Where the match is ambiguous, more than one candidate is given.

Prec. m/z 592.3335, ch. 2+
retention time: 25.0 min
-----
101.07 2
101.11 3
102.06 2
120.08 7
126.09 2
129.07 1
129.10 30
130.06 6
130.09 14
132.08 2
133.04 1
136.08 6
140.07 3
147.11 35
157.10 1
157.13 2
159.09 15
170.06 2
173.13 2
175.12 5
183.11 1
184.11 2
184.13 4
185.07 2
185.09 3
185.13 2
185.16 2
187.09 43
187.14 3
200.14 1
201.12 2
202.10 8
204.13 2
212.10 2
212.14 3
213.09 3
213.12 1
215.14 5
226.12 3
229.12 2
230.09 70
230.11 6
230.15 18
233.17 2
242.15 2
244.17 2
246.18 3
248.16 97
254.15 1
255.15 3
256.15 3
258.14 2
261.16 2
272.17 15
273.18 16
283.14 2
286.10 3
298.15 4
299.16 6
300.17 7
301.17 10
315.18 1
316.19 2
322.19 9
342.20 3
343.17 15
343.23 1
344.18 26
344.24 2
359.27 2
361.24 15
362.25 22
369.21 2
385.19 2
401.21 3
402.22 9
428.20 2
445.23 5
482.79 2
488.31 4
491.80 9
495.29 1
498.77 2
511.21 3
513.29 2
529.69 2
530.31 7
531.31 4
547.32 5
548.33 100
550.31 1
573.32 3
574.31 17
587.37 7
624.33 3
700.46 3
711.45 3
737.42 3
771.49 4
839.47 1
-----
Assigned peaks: -
Best hit: no reliable match
Observed mass: 1182.652 Da

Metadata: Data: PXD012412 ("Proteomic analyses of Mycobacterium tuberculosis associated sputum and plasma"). Species in the dataset: Mycobacterium tuberculosis and Homo sapiens. The sample: material: blood plasma; extract: FASP tryptic digest. Digestion of the proteins employed trypsin. Instrument: Q Exactive (fragmentation by HCD).